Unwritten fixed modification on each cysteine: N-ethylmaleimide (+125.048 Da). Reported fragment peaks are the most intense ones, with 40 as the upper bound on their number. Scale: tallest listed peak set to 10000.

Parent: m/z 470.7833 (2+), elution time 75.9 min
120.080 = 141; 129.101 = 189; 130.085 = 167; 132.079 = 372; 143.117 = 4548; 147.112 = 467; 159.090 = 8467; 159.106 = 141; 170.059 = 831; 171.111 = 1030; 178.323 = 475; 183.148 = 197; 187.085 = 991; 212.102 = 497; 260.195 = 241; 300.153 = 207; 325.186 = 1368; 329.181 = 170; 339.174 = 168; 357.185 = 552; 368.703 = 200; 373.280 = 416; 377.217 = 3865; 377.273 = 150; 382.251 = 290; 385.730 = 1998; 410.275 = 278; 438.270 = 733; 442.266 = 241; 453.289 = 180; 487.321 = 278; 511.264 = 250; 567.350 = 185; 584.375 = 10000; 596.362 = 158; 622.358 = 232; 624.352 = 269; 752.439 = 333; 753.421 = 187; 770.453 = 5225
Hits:
- GLWPNLLK (0.99)
PTMs: none; Calculated monoisotopic mass: 939.5542 Da; Measured neutral mass: 939.552 Da
Annotation:
129.101	y1-18
130.085	y1-17
143.117	a2
147.112	y1
159.090	imm. W
171.111	b2
212.102	internal PN
260.195	y2
325.186	internal PNL
339.174	b3-18
357.185	b3
373.280	y3
377.217	y6-17^2+
385.730	y6^2+
438.270	internal PNLL
442.266	y7^2+
487.321	y4
511.264	internal LWPN
567.350	y5-17
584.375	y5
753.421	y6-17
770.453	y6

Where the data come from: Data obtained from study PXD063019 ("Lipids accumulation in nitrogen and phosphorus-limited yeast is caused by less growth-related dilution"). Organisms in this study: Yarrowia lipolytica and Rhodotorula toruloides. The peptides result from digestion with trypsin. Fragmentation type: HCD.